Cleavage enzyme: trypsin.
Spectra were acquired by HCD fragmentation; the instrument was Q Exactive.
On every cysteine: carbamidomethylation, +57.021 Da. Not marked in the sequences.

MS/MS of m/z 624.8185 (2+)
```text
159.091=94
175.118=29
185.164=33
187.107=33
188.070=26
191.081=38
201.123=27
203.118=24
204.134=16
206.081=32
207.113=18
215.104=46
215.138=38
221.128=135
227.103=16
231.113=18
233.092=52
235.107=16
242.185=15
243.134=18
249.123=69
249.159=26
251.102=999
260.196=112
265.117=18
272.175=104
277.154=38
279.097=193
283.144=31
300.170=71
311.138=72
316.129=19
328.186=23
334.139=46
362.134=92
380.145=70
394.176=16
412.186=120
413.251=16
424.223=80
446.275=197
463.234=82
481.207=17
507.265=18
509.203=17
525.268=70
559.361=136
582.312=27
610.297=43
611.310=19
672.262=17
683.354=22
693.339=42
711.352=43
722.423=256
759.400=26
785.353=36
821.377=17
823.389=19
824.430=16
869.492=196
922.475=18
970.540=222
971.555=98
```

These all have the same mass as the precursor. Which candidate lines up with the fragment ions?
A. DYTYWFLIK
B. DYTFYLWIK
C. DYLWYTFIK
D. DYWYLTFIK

Final answer: B, DYTFYLWIK. b and y ions that find a matching peak: 5 for A, 8 for B, 3 for C and 3 for D.

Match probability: 99%
Peak annotations:
159.091: Imm-W
221.128: int TF-CO
231.113: int TF-H2O
242.185: y(2)-H2O
249.123: int TF
249.159: int YL-CO
251.102: a(2)
260.196: y(2)
265.117: int YT
272.175: int LW-CO
277.154: int YL
279.097: b(2)
283.144: int FY-CO
300.170: int LW
311.138: int FY
362.134: b(3)-H2O
380.145: b(3)
394.176: int YTF-H2O
412.186: int YTF
413.251: int LWI
424.223: int FYL
446.275: y(3)
463.234: int YLW
509.203: b(4)-H2O
525.268: int TFYL
559.361: y(4)
610.297: int FYLW
672.262: b(5)-H2O
722.423: y(5)
785.353: b(6)-H2O
869.492: y(6)
970.540: y(7)